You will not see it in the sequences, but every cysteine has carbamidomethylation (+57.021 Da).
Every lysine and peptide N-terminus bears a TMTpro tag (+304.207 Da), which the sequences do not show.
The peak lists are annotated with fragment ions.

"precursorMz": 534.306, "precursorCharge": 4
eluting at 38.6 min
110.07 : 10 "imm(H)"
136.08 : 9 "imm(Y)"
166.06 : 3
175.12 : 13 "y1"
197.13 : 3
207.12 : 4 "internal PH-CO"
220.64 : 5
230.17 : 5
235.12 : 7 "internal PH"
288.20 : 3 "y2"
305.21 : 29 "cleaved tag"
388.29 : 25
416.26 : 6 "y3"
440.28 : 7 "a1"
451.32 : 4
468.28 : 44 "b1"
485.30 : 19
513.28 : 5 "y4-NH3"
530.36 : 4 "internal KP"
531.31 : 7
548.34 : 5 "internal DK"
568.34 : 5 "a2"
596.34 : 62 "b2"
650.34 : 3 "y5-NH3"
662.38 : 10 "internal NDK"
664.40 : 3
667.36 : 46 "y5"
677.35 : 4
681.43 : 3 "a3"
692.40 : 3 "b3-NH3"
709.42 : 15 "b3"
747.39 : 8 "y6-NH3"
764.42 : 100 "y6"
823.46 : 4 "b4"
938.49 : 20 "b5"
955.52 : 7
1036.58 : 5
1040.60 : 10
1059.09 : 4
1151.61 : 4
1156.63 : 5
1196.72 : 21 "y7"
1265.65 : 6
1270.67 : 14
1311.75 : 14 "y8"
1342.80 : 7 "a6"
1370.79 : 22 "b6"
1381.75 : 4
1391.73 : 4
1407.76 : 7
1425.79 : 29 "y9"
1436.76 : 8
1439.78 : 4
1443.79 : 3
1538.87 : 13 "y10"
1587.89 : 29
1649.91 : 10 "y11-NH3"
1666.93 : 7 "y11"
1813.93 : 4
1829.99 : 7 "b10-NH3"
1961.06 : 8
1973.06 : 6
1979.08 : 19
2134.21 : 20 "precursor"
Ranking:
- YQINDKPHNQIR (99%)
Mods: only the fixed ones | Elemental formula: C82[13C]14H154N24[15N]4O26 | Cleavages seen: 10 of 11 | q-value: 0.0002 | Precursor neutral mass: 2133.195 Da | Residues the ladder does not order: H8-N9

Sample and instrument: Sample from Rattus norvegicus. Recorded for this sample: material: hippocampus; time: young adult (8 weeks old at start); tmt mix: ethanol gavage and water gavage rats; fraction: 8. Peptides were produced with trypsin as the protease. The spectra were recorded on Q Exactive HF.